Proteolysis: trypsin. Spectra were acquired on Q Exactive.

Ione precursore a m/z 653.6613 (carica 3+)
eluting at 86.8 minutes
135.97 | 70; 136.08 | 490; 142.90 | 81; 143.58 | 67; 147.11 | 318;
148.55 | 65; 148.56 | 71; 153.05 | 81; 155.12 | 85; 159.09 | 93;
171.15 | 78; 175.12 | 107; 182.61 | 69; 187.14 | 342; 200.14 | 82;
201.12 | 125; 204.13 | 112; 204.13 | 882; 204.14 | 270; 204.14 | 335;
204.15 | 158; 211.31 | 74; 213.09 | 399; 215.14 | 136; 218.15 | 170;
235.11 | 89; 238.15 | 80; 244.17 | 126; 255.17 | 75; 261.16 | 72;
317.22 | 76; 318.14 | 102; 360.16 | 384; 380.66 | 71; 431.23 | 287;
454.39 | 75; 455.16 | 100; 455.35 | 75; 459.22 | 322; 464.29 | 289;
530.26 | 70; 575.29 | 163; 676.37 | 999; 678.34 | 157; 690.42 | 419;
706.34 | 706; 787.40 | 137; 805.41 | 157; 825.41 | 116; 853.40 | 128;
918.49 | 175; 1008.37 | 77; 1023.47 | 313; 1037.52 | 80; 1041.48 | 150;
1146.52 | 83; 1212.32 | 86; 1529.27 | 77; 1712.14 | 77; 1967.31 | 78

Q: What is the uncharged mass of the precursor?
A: 1957.962 Da, obtained as 3 × (m/z − 1.00728).

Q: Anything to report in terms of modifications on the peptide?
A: Negative.

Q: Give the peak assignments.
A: 147.11: y1 | 200.14: y2-H2O | 201.12: y2-NH3 | 218.15: y2 | 317.22: y3 | 360.16: internal PDF | 459.22: internal PDFV | 464.29: y4 | 530.26: internal PDFVA | 575.29: b5 | 676.37: y6 | 678.34: a6 | 706.34: b6 | 787.40: y7-H2O | 805.41: y7 | 825.41: a7 | 853.40: b7 | 918.49: y8 | 1023.47: b9-H2O | 1041.48: b9

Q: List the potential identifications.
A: SRFPSMFSTLEPDFVAK
Conf.: 99%

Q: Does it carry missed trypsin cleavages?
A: 1, located after R2.

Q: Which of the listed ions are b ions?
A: b5, b6, b7 and b9.

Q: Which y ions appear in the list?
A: y1, y2, y3, y4, y6, y7 and y8.